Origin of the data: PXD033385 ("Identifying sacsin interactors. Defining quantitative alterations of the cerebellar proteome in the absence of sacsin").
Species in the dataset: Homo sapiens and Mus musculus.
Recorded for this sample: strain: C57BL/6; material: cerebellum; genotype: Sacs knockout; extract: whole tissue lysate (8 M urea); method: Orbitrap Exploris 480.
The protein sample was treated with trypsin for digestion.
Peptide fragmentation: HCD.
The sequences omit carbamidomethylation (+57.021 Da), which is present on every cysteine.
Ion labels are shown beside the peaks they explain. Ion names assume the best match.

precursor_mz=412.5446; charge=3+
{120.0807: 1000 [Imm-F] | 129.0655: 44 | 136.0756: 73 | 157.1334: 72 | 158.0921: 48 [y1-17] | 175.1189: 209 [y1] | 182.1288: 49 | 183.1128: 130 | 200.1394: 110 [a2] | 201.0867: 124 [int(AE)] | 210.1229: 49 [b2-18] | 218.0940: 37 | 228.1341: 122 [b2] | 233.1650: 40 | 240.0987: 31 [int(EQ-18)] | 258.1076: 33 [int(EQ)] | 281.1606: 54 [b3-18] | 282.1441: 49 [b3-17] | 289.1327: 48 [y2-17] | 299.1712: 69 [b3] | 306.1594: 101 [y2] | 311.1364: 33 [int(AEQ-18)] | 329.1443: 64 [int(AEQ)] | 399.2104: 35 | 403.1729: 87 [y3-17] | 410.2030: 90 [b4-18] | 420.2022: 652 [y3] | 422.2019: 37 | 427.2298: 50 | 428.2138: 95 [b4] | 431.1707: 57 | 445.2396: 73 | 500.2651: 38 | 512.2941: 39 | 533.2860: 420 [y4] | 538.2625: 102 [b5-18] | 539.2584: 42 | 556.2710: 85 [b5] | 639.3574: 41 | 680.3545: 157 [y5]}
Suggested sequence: QVAEQFLNMR
Estimated confidence: 99%
Mods: none
Elemental formula: C53H86N16O16S
Mass error: -0.7 ppm
Matched intensity: 82%
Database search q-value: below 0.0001
Measured neutral mass: 1234.612 Da